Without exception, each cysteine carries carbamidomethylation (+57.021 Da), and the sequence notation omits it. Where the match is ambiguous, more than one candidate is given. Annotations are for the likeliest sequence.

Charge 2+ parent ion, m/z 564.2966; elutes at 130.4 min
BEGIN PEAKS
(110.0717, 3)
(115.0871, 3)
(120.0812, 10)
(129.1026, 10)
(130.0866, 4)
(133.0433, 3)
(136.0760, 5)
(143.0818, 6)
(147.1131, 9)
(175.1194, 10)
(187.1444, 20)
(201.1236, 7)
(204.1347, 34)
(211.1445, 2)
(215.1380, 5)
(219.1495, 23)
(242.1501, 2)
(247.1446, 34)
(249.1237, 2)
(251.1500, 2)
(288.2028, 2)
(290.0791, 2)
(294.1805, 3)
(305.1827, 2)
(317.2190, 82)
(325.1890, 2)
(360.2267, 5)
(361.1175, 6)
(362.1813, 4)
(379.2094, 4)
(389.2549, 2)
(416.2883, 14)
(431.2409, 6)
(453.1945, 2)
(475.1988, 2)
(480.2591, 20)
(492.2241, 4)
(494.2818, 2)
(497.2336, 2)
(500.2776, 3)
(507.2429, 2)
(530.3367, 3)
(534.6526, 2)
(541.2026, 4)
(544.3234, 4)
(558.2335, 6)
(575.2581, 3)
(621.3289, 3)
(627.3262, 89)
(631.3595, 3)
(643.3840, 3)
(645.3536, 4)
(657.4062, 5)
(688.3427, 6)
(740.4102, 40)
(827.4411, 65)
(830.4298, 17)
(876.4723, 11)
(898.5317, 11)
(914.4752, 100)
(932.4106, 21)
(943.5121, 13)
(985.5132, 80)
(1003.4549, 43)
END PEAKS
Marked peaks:
175.1194	y1
379.2094	y3
480.2591	y4
627.3262	y5
740.4102	y6
827.4411	y7
914.4752	y8
985.5132	y9
143.0818	b2
362.1813	y3-NH3
115.0871	a2
201.1236	int SI
249.1237	int FT
120.0812	imm. F
Candidates:
* AAASSIFTFGR, probability 0.99
Modifications: none
Chemical formula: C51H78N14O15
Theoretical neutral mass: 1126.5771 Da
Precursor error: +1.4 ppm
Cleavages seen: 8 of 10
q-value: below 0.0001

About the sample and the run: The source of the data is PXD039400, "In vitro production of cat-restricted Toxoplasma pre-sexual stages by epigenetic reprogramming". The study covers Homo sapiens and Toxoplasma gondii RH. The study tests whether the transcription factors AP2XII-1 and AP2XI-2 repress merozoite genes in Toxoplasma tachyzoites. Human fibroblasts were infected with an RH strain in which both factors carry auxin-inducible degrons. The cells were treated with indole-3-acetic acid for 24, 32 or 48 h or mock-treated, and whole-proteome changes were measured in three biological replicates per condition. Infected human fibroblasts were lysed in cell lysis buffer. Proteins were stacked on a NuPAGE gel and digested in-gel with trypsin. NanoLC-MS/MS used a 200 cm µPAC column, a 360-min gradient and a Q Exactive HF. The sample: strain: RH AP2XII-1 mAID / AP2XI-2 mAID; material: infected human foreskin fibroblast cells; genotype: AP2XII-1 and AP2XI-2 conditional double knockdown (auxin-inducible degron); treatment: indole-3-acetic acid (AP2 depletion); time: 48 h; medium: DMEM with 10% fetal bovine serum. Peptides were generated by digestion with trypsin. The instrument used was Q Exactive HF.